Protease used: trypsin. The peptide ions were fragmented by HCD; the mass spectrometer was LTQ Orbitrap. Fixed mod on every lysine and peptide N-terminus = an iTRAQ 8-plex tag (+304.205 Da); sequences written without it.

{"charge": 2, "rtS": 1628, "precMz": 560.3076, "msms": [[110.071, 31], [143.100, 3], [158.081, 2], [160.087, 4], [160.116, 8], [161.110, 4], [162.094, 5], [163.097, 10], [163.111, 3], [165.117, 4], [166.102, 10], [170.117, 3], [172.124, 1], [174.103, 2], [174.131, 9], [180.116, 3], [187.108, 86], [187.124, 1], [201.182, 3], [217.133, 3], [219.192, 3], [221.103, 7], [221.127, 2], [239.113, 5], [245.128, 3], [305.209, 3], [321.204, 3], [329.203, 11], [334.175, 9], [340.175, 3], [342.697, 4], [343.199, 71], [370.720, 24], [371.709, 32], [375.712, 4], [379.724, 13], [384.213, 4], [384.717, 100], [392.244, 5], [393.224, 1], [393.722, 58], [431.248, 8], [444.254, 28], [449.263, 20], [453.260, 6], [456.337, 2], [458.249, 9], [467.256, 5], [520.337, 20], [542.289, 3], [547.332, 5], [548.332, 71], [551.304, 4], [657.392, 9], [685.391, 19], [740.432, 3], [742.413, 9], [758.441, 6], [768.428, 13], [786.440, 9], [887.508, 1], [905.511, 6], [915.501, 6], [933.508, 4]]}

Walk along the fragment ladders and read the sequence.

Taking the precursor at m/z 560.3076 with its charge of 2+, we get a neutral mass of 1118.601 Da.

b ions in order from the N-terminus, measured from a proton (1.007):
b1 392.244: +391.237 = S with the terminal +304.21
b2 449.263: +57.019 = G
b3 548.332: +99.069 = V
b4 685.391: +137.059 = H
b5 786.440: +101.049 = T
b6 933.508: +147.068 = F
From the last b ion up to MH+ less water: 168.09 = tentatively A + P, order unknown

Together the steps give SGVHTF<168.09>, with each open stretch written as its mass.

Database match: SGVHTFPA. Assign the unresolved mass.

Gap 168.09 -> PA (168.090)
Total: 1118.603 Da calculated, 1118.601 Da from the precursor.

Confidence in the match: 95%
Ions assigned: 187.108 = y2 | 334.175 = y3 | 392.244 = b1 | 449.263 = b2 | 548.332 = b3 | 685.391 = b4 | 343.199 = b4^2 | 786.440 = b5 | 393.722 = b5^2 | 933.508 = b6 | 467.256 = b6^2 | 768.428 = b5-H2O | 384.717 = b5-H2O^2 | 915.501 = b6-H2O | 458.249 = b6-H2O^2 | 520.337 = a3 | 657.392 = a4 | 758.441 = a5 | 905.511 = a6 | 551.304 = precursor-H2O^2 | 217.133 = internal-FP-CO | 221.103 = internal-HT-H2O | 239.113 = internal-HT | 245.128 = internal-FP | 110.071 = imm H | 305.209 = intact tag